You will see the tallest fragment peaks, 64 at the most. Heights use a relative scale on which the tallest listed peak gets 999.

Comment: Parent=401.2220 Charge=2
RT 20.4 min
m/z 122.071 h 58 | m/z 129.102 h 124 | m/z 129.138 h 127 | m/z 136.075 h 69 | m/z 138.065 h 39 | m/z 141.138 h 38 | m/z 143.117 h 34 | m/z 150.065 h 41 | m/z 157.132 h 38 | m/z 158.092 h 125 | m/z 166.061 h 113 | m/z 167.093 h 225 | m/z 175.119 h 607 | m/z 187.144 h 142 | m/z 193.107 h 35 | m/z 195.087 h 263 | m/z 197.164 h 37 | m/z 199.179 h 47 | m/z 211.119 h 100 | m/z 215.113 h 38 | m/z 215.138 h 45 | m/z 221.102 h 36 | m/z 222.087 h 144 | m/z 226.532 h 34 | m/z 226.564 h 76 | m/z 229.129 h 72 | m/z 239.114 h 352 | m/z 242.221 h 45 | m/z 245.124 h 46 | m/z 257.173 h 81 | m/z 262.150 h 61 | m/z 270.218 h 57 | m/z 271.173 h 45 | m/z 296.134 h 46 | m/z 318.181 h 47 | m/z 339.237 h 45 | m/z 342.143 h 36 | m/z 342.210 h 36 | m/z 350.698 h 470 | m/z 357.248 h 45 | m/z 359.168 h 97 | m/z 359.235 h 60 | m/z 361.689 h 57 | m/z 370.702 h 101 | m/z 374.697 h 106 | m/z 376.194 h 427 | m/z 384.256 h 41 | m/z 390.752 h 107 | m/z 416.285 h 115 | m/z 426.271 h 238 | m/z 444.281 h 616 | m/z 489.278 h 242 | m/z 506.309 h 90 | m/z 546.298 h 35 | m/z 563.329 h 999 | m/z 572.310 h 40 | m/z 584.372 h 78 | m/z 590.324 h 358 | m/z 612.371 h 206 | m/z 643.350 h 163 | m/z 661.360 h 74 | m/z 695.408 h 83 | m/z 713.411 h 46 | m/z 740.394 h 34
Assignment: THGFLAR
How sure: secure
Modifications: none
Elemental formula: C36H56N12O9
Precursor error: +0.2 ppm
Explained intensity: 39%
Taxon: Fervidobacterium changbaicum
Observed mass: 800.429 Da
Stretches of unproven order: L5-A6
Peak identities:
y1-NH3: 158.092
y1: 175.119
a2: 211.119
b2-H2O: 221.102
y2-NH3: 229.129
b2: 239.114
b3: 296.134
int. GFL: 318.181
y3-NH3: 342.210
y6++: 350.698
y3: 359.235
y4-NH3: 489.278
y4: 506.309
y5-NH3: 546.298
y5: 563.329

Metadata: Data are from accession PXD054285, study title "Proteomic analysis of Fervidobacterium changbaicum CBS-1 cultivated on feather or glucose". The sample material stems from Fervidobacterium changbaicum. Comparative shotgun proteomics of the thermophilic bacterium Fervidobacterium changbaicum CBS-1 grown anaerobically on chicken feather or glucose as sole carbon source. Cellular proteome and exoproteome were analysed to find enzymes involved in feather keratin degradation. The sample: strain: CBS-1; genome: CP026721. Enzymatic digestion was performed using trypsin. MS used: Orbitrap Exploris 480.